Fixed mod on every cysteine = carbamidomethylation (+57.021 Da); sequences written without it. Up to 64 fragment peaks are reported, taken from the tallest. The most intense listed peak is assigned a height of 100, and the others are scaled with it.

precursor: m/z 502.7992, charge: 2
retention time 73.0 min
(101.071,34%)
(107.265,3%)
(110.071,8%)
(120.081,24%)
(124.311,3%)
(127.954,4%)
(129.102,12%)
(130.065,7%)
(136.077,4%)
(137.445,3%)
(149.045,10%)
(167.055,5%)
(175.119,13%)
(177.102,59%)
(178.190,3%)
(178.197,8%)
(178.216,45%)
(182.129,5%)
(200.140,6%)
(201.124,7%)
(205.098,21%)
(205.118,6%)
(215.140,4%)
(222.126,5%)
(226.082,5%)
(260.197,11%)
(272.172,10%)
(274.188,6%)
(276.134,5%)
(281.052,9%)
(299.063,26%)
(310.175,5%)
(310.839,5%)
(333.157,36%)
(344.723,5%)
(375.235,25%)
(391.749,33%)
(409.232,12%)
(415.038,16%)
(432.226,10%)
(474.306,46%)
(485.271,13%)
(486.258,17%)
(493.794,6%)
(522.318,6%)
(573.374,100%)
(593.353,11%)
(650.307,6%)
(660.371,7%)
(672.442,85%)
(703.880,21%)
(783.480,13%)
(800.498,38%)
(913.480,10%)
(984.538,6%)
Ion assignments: 101.071 immonium Q; 120.081 immonium F; 175.119 y1; 177.102 a2; 201.124 internal VT; 205.098 b2; 274.188 y2; 276.134 internal FQ; 333.157 b3; 375.235 y3; 391.749 y7-18(2+); 432.226 b4; 474.306 y4; 493.794 prec-18(2+); 573.374 y5; 672.442 y6; 783.480 y7-17; 800.498 y7
Best match: GFQVVVTVR
Confidence: very high
Other candidates: -
Matched intensity: 62%
Bond coverage: 7 of 8

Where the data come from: Sample: Macaca mulatta. Sample details: material: depleted plasma; health: cortical injury of primary motor cortex; time: 14 days after injury (before second infusion). For digestion, trypsin was used. The instrument was Orbitrap Fusion Lumos, and the fragmentation method was HCD.